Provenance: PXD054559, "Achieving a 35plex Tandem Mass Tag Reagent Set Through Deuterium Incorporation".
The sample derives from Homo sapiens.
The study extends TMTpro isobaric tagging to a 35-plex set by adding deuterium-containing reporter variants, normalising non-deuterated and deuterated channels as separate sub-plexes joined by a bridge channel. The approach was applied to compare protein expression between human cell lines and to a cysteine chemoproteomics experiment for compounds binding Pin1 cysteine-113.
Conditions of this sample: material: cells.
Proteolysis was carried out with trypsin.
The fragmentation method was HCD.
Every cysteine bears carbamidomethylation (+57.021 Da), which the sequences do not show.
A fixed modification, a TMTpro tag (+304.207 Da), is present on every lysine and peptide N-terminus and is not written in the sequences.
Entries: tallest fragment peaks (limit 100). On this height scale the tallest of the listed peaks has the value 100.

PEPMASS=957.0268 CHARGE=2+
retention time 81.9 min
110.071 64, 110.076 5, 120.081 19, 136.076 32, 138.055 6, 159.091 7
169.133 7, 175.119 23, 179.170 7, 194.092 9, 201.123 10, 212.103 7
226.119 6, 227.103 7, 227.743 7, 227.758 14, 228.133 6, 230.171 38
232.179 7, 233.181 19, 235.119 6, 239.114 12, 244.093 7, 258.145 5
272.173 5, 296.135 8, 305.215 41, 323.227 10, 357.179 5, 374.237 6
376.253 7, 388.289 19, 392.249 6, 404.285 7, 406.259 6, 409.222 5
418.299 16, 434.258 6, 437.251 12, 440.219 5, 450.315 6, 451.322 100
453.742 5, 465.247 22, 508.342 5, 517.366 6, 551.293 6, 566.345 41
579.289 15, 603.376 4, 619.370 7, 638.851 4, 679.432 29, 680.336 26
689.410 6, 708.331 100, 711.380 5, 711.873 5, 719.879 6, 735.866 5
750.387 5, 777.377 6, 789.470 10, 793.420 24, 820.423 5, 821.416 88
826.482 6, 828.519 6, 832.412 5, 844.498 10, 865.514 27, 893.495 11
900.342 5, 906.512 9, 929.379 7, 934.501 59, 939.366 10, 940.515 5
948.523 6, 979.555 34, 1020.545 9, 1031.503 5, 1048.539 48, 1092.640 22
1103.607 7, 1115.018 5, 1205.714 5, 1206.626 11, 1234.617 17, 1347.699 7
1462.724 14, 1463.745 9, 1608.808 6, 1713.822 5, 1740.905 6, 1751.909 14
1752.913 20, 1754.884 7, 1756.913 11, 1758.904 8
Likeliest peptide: CNEIINWLDK (99%)
Molecular formula: C73[13C]14H139N17[15N]4O24S; Error: +0.9 ppm; Intensity explained: 54%; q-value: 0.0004; Protein match: Heat shock cognate 71 kDa protein (HSPA8, P11142); Position in protein: 574-583; Protein's organism: Homo sapiens; Neutral mass: 1912.039 Da; Stretches of unproven order: none
Interpreted peaks: imm W (159.091) | int(IN) (228.133) | int(NE) (244.093) | tag ion (305.215) | int(NEI) (357.179) | a1 (437.251) | y1 (451.322) | b1 (465.247) | a2 (551.293) | y2 (566.345) | b2 (579.289) | y3 (679.432) | a3 (680.336) | b3 (708.331) | a4 (793.420) | b4 (821.416) | y4 (865.514) | b5 (934.501) | parent-NH3++ (948.523) | y5 (979.555) | a6 (1020.545) | b6-NH3 (1031.503) | b6 (1048.539) | y6 (1092.640) | y7 (1205.714) | a7 (1206.626) | b7 (1234.617) | b8 (1347.699) | b9 (1462.724)